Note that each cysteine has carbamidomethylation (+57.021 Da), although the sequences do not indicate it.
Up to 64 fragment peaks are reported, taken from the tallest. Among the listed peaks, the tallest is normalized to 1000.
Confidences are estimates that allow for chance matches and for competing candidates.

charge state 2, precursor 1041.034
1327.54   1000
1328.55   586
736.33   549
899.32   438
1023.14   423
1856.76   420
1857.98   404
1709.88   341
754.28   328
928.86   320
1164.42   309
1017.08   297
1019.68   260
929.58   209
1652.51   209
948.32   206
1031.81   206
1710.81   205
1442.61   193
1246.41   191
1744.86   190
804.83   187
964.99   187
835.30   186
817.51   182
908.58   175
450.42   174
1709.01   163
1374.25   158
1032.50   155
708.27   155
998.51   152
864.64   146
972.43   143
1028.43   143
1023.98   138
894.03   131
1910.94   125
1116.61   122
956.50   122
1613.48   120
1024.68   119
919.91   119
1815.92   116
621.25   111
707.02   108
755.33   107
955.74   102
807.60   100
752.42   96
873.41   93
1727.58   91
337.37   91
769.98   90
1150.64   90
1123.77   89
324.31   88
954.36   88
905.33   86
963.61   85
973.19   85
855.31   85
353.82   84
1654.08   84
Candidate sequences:
- HSFGPLDYESLQQELALK(+6) | 99%
Elemental formula: C88[13C]6H143N23O30 | Explained intensity: 58% | Bond coverage: 13 of 17 | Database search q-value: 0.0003 | Source protein: Isoform 2 of Glutaminase kidney isoform, mitochondrial (Gls, D3Z7P3-2) | Taxon: Mus musculus | Measured neutral mass: 2080.053 Da
Identified fragments: y4 = 450.42, y7 = 835.30, y8 = 948.32, y10 = 1164.42, y11 = 1327.54, y12 = 1442.61, y14 = 1652.51, y15 = 1709.88, y15++ = 855.31, y16 = 1856.76, y16++ = 928.86, y17++ = 972.43, b7 = 754.28, b11 = 1246.41, b15 = 1744.86, b16 = 1815.92, b17++ = 964.99, b3-H2O = 353.82, b6-H2O = 621.25, b7-H2O = 736.33, b8-H2O = 899.32, b9-H2O = 1028.43, b14-H2O = 1613.48, b15-NH3 = 1727.58, precursor-H2O++ = 1031.81, b7 13C = 755.33, y11 13C = 1328.55, y15 13C = 1710.81

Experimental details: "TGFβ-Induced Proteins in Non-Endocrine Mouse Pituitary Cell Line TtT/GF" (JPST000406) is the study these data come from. The sample was taken from Mus musculus. Conditions of this sample: strain: TtT/GF; material: cultured cells; silac mix: vehicle (light) and TGFβ (heavy); fraction: fraction 5. Digestion enzyme: trypsin. Source instrument: LTQ Orbitrap. The fragment scans are low resolution (about ±0.5 m/z).